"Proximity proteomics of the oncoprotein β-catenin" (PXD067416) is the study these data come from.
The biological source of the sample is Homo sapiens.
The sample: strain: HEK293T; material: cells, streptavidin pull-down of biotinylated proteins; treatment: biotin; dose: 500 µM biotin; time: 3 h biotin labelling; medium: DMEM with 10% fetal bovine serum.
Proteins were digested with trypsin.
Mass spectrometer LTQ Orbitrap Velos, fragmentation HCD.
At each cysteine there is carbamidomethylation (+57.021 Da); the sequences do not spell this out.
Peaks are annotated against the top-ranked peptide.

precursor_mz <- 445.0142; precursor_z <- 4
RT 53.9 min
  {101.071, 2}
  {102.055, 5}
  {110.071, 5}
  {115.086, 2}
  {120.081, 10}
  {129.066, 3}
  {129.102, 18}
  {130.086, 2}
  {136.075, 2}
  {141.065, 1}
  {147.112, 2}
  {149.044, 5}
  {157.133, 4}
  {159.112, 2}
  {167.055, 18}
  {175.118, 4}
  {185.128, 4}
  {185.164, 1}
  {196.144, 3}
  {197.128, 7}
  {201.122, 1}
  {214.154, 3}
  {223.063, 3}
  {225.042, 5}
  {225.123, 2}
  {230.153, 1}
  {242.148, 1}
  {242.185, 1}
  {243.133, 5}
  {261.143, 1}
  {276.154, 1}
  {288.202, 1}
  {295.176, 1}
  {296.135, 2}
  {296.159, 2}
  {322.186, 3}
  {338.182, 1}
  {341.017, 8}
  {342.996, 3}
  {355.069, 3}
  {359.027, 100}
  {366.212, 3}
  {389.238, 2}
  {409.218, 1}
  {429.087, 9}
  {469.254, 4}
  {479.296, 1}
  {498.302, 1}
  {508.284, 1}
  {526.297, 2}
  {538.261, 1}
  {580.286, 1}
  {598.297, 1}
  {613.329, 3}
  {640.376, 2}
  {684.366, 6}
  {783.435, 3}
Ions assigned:
mz,ion
101.071,a1+
102.055,imm. E
110.071,imm. H
129.102,y1-H2O+
130.086,y1-NH3+
147.112,y1+
214.154,a2+
225.123,b2-NH3+
242.148,b2+
276.154,y2+
295.176,b3-H2O+
296.159,b3-NH3+
366.212,b4-H2O+
389.238,y3+
479.296,b5-H2O+
508.284,y4-H2O+
526.297,y4+
613.329,y5+
684.366,y6+
783.435,y7+
Call: QLAALKQQLVASHLEK (highly likely, 90%)
PTMs: none
Precursor error: +1.1 ppm
Matched intensity: 22%
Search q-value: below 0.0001
Taxon: Homo sapiens
Measured neutral mass: 1776.028 Da